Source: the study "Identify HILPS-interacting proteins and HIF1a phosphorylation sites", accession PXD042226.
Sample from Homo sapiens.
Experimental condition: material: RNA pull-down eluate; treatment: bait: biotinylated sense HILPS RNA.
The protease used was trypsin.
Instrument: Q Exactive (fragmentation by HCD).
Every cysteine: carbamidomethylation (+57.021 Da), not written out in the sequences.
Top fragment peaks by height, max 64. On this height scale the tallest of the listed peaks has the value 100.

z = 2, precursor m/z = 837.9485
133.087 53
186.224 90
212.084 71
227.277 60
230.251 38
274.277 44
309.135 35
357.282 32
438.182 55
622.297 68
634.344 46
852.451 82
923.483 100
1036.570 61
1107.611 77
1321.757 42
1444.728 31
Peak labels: y7 852.451, y8 +A 923.483, y9 +I 1036.570, y10 +A 1107.611
Rank 1: PNAVADAIAQKYNATK
Assignment confidence: 75%
Other contenders: none found